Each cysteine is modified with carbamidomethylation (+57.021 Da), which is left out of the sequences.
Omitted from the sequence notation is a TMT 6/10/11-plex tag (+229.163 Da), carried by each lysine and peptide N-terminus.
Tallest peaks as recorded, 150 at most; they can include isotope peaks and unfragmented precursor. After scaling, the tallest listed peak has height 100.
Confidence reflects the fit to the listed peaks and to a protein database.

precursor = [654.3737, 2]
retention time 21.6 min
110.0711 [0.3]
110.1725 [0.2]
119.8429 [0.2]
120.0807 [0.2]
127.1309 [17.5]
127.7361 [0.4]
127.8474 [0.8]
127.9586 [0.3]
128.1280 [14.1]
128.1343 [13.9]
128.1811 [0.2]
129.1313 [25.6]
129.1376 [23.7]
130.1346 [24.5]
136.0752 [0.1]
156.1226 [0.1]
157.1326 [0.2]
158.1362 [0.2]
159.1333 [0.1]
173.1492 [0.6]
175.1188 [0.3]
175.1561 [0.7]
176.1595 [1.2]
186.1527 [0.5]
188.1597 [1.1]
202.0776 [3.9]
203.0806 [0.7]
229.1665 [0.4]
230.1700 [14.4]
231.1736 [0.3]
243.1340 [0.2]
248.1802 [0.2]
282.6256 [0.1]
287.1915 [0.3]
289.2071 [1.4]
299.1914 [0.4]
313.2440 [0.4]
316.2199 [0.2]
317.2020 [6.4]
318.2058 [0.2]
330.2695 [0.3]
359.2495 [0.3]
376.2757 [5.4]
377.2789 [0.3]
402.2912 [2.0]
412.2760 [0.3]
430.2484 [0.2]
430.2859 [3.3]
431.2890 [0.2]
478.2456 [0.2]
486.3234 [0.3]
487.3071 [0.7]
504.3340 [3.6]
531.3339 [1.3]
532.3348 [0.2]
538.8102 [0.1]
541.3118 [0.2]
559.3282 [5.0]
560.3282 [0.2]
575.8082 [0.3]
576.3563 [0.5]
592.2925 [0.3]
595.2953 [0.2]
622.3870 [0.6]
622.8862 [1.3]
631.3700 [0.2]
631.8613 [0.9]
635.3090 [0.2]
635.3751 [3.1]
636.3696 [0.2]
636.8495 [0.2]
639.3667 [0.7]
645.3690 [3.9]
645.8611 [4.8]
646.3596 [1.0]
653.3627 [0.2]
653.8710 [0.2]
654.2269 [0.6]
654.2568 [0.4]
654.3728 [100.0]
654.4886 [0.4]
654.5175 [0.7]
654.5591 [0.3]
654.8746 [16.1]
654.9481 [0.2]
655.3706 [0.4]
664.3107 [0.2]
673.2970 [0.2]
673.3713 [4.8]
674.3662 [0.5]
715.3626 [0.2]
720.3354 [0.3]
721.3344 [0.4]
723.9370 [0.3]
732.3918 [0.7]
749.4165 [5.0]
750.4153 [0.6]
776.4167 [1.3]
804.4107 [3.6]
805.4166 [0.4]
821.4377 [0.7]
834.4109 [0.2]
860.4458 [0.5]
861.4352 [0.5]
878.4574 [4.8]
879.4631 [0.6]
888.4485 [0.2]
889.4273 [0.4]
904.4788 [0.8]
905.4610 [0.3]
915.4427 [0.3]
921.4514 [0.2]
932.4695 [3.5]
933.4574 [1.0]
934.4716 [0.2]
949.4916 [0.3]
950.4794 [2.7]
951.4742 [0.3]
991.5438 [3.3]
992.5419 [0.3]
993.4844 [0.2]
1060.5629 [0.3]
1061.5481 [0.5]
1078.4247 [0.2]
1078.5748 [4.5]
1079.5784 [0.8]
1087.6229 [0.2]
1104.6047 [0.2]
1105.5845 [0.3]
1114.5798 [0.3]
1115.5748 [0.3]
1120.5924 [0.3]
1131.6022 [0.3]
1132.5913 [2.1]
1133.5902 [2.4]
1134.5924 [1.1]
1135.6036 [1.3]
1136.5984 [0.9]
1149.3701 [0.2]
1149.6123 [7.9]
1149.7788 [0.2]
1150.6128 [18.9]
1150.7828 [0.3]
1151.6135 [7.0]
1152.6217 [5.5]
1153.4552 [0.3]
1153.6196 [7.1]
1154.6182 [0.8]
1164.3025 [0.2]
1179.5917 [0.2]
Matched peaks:
376.2757	y1
504.3340	y2
635.3751	y3
749.4165	y4
878.4574	y5
991.5438	y6
317.2020	b1
430.2859	b2
559.3282	b3
673.3713	b4
804.4107	b5
932.4695	b6
359.2495	y1-NH3
486.3234	y2-H2O
487.3071	y2-NH3
732.3918	y4-NH3
860.4458	y5-H2O
861.4352	y5-NH3
412.2760	b2-H2O
915.4427	b6-NH3
289.2071	a1
402.2912	a2
531.3339	a3
776.4167	a5
904.4788	a6
645.3690	prec-H2O^2
645.8611	prec-NH3^2
654.3728	prec^2
243.1340	internal-IE
230.1700	whole tag
127.1309	reporter
128.1280	reporter
128.1343	reporter
129.1313	reporter
129.1376	reporter
130.1346	reporter
231.1736	whole tag iso1
318.2058	b1 iso1
377.2789	y1 iso1
431.2890	b2 iso1
532.3348	a3 iso1
560.3282	b3 iso1
646.3596	prec-NH3^2 iso1
750.4153	y4 iso1
805.4166	b5 iso1
879.4631	y5 iso1
992.5419	y6 iso1
Suggested sequence: SIENMQK (secure)
Elemental formula: C50[13C]8H100N12[15N]2O17S
Monoisotopic mass: 1306.7321 Da
Precursor neutral mass: 1306.733 Da
Order taken from the database: none

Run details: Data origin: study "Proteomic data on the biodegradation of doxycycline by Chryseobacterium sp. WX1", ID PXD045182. Sampled organism(s): Chryseobacterium sp. P567. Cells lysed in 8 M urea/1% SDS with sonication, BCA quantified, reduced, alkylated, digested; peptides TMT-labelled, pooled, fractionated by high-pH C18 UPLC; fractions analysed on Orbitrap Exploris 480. Conditions of this sample: strain: WX1; material: cells; time: 24 h; medium: doxycycline degradation medium. The enzyme used for digestion was trypsin. MS instrument: Orbitrap Exploris 480 | fragmentation: HCD.